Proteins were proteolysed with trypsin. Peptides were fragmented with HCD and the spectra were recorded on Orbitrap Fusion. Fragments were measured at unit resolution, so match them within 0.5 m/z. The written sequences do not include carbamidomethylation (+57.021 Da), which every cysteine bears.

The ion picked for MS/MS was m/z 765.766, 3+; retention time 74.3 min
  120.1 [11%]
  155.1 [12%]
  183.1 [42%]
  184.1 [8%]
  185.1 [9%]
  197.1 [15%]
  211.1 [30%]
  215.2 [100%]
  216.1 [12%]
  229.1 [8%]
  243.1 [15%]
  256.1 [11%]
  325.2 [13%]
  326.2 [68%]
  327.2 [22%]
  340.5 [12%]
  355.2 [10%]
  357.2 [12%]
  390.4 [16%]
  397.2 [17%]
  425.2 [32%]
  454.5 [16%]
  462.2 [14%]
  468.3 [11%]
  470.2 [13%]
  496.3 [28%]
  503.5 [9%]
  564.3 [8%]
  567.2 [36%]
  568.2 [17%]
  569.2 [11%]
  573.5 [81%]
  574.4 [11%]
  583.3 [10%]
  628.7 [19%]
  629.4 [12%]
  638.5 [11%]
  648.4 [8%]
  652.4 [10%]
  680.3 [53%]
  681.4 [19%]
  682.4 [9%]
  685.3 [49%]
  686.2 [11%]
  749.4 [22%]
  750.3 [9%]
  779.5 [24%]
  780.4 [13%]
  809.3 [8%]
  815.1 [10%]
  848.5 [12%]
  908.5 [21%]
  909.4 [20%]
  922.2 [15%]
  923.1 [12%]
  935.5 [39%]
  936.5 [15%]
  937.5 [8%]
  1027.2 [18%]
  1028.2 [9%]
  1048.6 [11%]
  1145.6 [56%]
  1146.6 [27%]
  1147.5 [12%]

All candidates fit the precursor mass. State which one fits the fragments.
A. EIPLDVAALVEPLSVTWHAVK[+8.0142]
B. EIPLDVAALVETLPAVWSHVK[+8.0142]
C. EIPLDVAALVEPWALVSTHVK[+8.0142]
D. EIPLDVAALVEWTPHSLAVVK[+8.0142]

EIPLDVAALVEPLSVTWHAVK[+8.0142], choice A. b and y ions that find a matching peak: 20 for A, 11 for B, 12 for C and 12 for D.

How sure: 99%
Identified fragments: 155.1 (y1+), 215.2 (a2+), 243.1 (b2+), 325.2 (y3+), 462.2 (y4+), 468.3 (y8++), 573.5 (y10++), 648.4 (y5+), 685.3 (y19+++), 749.4 (y6+), 750.3 (y6+ isotope), 779.5 (y14++), 809.3 (b8+), 815.1 (y15++), 848.5 (y7+), 908.5 (b17-H2O++), 922.2 (y17++), 935.5 (y8+), 936.5 (y8+ isotope), 1027.2 (y19++), 1048.6 (y9+), 1145.6 (y10+), 1146.6 (y10+ isotope)